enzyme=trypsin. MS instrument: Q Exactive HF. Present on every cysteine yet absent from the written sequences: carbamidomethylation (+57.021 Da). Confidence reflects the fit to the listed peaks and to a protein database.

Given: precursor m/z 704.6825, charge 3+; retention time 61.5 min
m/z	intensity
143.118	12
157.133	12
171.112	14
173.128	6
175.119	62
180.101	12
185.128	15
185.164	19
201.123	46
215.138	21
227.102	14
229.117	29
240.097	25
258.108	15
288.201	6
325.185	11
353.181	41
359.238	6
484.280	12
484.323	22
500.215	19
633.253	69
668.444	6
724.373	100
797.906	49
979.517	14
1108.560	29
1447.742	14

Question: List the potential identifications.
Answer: {"EQIM(+15.99)FPEIEYDKVDALR": "almost certain, 99%"}

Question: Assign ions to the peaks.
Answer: AL-CO internal = 157.133, y1 = 175.119, AL internal = 185.128, PE internal = 227.102, b2-H2O = 240.097, b2 = 258.108, y2 = 288.201, b3-H2O = 353.181, y3 = 359.238, b4-H2O = 500.215, y12(2+) = 724.373, y13(2+) = 797.906, y8 = 979.517, y9 = 1108.560, y12 = 1447.742

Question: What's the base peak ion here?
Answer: The peak at m/z 724.373 is assigned to y12(2+), which represents the last 12 residues (PEIEYDKVDALR), charge 2+.